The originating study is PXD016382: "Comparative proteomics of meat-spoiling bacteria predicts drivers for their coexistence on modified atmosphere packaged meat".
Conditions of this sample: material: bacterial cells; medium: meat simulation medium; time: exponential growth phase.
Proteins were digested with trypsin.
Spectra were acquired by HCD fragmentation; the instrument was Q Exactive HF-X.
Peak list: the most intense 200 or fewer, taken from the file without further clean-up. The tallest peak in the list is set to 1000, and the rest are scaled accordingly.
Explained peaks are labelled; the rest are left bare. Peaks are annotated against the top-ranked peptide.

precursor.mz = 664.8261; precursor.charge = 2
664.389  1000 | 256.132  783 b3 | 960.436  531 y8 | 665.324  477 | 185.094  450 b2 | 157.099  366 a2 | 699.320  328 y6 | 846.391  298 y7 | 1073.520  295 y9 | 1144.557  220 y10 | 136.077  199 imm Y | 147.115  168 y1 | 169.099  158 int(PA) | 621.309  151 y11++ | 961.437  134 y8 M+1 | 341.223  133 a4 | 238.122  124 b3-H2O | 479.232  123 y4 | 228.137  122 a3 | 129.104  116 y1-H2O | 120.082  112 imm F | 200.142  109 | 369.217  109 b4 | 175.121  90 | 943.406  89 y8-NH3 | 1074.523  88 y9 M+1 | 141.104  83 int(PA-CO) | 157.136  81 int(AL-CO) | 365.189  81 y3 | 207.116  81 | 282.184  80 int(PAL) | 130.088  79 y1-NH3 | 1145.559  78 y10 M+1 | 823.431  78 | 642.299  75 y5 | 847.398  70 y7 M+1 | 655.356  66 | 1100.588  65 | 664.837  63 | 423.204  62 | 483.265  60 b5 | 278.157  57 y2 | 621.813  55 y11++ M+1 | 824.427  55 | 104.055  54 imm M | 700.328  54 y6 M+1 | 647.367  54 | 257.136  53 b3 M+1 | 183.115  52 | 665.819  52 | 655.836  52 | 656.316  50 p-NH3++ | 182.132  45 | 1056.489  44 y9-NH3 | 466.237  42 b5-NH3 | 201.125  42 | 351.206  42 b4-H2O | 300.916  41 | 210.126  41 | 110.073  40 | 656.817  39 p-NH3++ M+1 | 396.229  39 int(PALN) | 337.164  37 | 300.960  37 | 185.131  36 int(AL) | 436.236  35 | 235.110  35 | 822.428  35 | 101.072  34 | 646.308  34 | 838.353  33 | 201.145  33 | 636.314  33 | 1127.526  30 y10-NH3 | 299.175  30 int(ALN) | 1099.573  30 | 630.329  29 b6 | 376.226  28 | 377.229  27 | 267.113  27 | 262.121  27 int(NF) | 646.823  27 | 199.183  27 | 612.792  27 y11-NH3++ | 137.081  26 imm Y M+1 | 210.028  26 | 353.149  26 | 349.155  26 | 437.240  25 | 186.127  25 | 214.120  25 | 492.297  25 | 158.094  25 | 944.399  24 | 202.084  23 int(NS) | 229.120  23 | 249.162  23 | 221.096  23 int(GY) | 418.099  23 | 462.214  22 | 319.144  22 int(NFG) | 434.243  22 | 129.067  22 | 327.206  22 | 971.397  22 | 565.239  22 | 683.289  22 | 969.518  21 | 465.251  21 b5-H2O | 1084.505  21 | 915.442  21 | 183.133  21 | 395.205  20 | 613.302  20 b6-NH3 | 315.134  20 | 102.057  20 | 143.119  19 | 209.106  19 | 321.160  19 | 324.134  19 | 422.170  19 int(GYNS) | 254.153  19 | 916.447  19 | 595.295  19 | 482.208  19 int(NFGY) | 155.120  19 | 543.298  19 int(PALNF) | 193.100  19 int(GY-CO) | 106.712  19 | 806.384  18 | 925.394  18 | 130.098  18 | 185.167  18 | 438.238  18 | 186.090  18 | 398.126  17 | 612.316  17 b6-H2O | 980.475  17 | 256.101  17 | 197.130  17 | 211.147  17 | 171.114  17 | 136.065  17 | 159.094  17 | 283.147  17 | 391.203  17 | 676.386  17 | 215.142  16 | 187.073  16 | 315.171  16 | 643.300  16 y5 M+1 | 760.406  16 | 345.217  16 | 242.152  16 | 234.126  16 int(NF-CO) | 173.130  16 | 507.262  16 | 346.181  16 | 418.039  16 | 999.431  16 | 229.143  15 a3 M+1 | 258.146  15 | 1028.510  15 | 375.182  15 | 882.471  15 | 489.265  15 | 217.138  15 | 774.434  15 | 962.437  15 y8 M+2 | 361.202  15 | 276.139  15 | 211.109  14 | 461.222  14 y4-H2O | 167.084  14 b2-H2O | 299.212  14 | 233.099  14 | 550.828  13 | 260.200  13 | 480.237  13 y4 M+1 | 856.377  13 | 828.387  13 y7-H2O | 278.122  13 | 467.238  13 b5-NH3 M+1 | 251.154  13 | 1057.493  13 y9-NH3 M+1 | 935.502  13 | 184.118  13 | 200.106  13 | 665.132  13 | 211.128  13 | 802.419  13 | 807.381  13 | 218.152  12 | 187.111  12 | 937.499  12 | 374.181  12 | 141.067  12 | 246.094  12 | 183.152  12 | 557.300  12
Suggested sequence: SPALNFGYNSMK
Assignment confidence: very strong, 99%
Modifications: none
Elemental formula: C59H89N15O18S
Monoisotopic mass: 1327.6231 Da
Precursor mass error: +11.0 ppm
Explained intensity: 59%
Observed mass: 1327.638 Da
Residues whose order the peaks leave open: none